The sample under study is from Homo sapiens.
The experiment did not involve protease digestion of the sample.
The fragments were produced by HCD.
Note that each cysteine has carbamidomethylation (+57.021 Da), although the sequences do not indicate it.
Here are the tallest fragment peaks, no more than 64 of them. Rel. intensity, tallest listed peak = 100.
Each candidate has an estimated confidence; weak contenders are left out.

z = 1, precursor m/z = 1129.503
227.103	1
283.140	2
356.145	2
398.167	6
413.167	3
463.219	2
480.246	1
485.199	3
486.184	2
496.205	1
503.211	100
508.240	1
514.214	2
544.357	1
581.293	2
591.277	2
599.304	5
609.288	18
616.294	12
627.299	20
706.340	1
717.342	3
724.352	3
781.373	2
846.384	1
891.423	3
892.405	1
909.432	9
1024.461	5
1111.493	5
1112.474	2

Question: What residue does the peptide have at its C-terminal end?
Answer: Serine, i.e. S.

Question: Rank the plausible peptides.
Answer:
1. GPEETLPGQDS (very high, 99%)

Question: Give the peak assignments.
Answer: 503.211 y5, 616.294 y6, 717.342 y7, 846.384 y8, 413.167 b4, 514.214 b5, 627.299 b6, 724.352 b7, 781.373 b8, 909.432 b9, 1024.461 b10, 485.199 y5-H2O, 486.184 y5-NH3, 496.205 b5-H2O, 609.288 b6-H2O, 706.340 b7-H2O, 891.423 b9-H2O, 892.405 b9-NH3, 599.304 a6, 1111.493 parent-H2O, 1112.474 parent-NH3, 227.103 int PE, 283.140 int PGQ, 356.145 int PEE, 398.167 int PGQD

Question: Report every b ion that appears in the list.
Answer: b4, b5, b6, b7, b8, b9 and b10.

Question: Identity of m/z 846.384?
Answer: It is y8 at m/z 846.384: the last 8 residues (ETLPGQDS), charge 1+.